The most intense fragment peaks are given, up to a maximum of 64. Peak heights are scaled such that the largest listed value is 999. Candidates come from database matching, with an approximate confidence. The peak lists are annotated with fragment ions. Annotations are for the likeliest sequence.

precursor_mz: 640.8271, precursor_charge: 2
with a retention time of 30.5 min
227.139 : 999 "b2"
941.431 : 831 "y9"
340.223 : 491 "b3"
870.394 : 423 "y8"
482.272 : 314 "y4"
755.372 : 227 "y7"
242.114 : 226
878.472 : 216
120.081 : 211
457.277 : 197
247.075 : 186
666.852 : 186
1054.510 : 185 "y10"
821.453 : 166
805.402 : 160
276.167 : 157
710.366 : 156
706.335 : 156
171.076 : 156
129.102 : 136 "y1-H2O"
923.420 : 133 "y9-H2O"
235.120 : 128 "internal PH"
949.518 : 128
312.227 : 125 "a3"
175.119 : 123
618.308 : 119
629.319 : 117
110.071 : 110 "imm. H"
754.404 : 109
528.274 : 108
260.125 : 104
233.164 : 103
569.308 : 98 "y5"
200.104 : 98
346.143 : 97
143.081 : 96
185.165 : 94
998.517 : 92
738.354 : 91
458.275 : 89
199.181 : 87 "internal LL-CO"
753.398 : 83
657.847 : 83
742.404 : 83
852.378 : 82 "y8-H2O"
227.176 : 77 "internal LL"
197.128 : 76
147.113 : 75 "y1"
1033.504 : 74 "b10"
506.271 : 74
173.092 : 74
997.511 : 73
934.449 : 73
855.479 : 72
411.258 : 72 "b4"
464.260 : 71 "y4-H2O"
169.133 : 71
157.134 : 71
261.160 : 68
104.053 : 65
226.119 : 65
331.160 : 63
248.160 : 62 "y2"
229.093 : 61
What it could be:
- (+42.01)-ALLADDASPHTK (confidence 99%)
Modifications: acetylation on the N-terminus
Chemical formula: C55H89N15O20
Calculated monoisotopic mass: 1279.6408 Da
Error: -0.9 ppm
Bond coverage: 8 of 11
Taxon: Toxoplasma gondii
Residues the ladder does not order: A1-L2, D6-A7, P9-H10

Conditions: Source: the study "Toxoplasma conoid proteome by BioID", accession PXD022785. The sample was obtained from Toxoplasma gondii RH. Conditions of this sample: strain: RH Δku80 TATi; material: tachyzoites; treatment: biotin; dose: 150 µM; time: 24 h; medium: ED1 medium in human foreskin fibroblasts; extract: streptavidin pulldown. Digestion enzyme: trypsin. Instrument used: Q Exactive.